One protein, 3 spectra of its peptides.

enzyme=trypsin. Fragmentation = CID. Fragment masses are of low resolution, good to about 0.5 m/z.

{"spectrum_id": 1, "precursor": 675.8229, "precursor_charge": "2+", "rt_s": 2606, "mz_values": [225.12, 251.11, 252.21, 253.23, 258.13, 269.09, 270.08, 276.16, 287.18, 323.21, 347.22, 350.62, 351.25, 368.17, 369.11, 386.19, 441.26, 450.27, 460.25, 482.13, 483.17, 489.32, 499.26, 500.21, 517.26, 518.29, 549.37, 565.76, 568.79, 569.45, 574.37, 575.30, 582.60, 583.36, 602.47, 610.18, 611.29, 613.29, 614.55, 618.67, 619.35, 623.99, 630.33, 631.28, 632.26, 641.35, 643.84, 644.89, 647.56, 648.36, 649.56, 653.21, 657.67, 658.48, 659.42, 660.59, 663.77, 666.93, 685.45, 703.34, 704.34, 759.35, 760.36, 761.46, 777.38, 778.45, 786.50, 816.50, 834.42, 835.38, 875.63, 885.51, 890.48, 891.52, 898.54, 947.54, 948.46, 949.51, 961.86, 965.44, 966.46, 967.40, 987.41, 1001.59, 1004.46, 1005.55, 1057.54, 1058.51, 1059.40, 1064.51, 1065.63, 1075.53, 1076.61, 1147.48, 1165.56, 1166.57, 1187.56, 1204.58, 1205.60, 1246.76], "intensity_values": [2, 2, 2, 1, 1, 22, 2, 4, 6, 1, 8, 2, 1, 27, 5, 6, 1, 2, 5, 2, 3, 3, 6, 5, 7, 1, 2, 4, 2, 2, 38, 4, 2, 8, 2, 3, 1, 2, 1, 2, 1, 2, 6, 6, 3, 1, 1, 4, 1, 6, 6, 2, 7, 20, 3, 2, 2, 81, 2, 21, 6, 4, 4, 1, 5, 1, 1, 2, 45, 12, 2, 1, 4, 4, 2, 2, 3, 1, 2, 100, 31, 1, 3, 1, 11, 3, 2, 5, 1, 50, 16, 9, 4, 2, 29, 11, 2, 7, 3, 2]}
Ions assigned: y2 +EK = 276.16 | y3 +A = 347.22 | y4 +L = 460.25 | y5 +N = 574.37 | y6 +E = 703.34 | y7 +M = 834.42 | y8 +M = 965.44 | y9 +V = 1064.51 | y10 +T = 1165.56 | y10++ = 583.36 | b3 +NAT = 287.18 | b4 +V = 386.19 | b5 +M = 517.26 | b6 +M = 648.36 | b7 +E = 777.38 | b9 +NL = 1004.46 | b10 +A = 1075.53 | b11 +E = 1204.58 | y6-H2O = 685.45 | y7-H2O = 816.50 | y8-NH3 = 948.46 | b3-H2O = 269.09 | b4-H2O = 368.17 | b5-H2O = 499.26 | b6-H2O = 630.33 | b7-H2O = 759.35 | b9-NH3 = 987.41 | b10-H2O = 1057.54 | b10-NH3 = 1058.51 | a5 = 489.32 | precursor-H2O++ = 666.93 | b5 M+1 = 518.29 | y5 M+1 = 575.30 | y6 M+1 = 704.34 | b7 M+1 = 778.45 | y7 M+1 = 835.38 | y8-NH3 M+1 = 949.51 | y8 M+1 = 966.46 | b9 M+1 = 1005.55 | b10-NH3 M+1 = 1059.40 | y9 M+1 = 1065.63 | b10 M+1 = 1076.61 | y10 M+1 = 1166.57 | b11 M+1 = 1205.60
Proposed sequence: NATVMMENLAEK
Certainty: 0.99

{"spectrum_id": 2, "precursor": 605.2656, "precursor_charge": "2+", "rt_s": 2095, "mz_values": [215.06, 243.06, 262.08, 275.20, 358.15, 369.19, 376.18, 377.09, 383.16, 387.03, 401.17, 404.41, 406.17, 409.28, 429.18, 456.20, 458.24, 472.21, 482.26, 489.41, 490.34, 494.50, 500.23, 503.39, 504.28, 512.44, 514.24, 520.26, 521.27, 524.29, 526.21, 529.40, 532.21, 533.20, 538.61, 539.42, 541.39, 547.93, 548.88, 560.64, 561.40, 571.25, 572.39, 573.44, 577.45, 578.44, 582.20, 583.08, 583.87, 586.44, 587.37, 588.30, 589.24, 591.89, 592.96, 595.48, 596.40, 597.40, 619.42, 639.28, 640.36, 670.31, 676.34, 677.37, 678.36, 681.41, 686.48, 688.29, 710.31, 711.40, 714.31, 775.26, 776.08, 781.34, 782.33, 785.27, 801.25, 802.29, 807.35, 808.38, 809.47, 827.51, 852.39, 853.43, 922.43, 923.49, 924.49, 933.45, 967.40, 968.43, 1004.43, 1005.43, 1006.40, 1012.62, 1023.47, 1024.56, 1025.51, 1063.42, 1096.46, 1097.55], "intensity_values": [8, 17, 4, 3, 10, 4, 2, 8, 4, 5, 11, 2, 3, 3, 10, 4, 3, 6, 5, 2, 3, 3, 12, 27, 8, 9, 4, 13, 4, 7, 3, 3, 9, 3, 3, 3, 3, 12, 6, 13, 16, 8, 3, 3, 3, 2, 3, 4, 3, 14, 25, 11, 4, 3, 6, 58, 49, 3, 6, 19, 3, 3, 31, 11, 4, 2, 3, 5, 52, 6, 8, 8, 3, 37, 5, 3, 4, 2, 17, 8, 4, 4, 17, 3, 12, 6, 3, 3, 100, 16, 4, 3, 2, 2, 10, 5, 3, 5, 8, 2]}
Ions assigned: y2 +DK = 262.08 | y3 +F = 409.28 | y4 +D = 524.29 | y5 +D = 639.28 | y6 +A = 710.31 | y7 +A = 781.34 | y8 +A = 852.39 | y9 +D = 967.40 | y10 +E = 1096.46 | b2 +IE = 243.06 | b3 +D = 358.15 | b4 +A = 429.18 | b5 +A = 500.23 | b6 +A = 571.25 | b8 +DD = 801.25 | b10 +FD = 1063.42 | b5-H2O = 482.26 | a2 = 215.06 | a4 = 401.17 | b6 M+1 = 572.39 | y5 M+1 = 640.36 | y6 M+1 = 711.40 | y7 M+1 = 782.33 | b8 M+1 = 802.29 | y8 M+1 = 853.43 | y9 M+1 = 968.43 | y10 M+1 = 1097.55
Proposed sequence: IEDAAADDFDK
Certainty: 0.99

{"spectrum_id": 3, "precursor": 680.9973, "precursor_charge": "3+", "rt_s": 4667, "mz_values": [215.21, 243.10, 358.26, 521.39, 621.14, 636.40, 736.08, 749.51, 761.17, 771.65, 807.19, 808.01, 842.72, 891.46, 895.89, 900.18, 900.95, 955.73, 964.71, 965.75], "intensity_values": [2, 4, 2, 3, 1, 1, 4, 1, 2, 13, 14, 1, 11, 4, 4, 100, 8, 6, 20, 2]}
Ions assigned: y4 = 521.39 | y5 +D = 636.40 | y6 +L = 749.51 | y12++ = 736.08 | y13++ +A = 771.65 | y14++ +A = 807.19 | y15++ +A = 842.72 | y16++ +D = 900.18 | y17++ +E = 964.71 | b2 +IE = 243.10 | b3 +D = 358.26 | y17-H2O++ = 955.73 | a2 = 215.21
Proposed sequence: IEDAAADDFDKTLDNLFK
Certainty: 0.99

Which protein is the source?
Phosphate:Na+ symporter (SAMN02745229_03229, A0A1M6BVN1, Butyrivibrio fibrisolvens).

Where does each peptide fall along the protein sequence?
NATVMMENLAEK (362-373), IEDAAADDFDK (634-644), IEDAAADDFDKTLDNLFK (634-651).

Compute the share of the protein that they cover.
Residues covered: 30; residues in the protein: 669; coverage: 4%.